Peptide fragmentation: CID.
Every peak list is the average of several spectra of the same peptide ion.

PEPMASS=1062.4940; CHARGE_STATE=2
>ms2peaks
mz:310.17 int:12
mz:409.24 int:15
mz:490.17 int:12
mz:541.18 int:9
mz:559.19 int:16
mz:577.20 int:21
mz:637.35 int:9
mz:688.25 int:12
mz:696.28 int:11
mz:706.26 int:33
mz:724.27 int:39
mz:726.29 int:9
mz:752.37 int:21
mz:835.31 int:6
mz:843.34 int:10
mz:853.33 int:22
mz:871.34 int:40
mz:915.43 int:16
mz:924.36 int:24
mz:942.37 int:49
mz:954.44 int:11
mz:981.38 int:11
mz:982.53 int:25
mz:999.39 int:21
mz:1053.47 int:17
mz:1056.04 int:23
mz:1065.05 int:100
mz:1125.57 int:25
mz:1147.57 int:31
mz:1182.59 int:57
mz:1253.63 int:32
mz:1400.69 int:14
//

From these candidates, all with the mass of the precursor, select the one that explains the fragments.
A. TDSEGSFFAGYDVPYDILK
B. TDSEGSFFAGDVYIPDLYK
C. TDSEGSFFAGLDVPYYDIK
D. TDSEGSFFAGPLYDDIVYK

Candidate D. The number of matched b and y ions is 11 for A, 12 for B, 11 for C and 16 for D.

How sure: high
Identified fragments: y10 (1182.59), b9 (942.37), b8 (871.34), b7 (724.27), b7-H2O (706.26), y11 (1253.63), y9 (1125.57), b9-H2O (924.36), b8-H2O (853.33), b10 (999.39), y6 (752.37), b6 (577.20), parent-H2O^2 (1053.47), b6-H2O (559.19), y7 (915.43), y3 (409.24), y12 (1400.69), y2 (310.17), b5 (490.17), b10-H2O (981.38), y17^2 (954.44), a7 (696.28), a8 (843.34), y5 (637.35)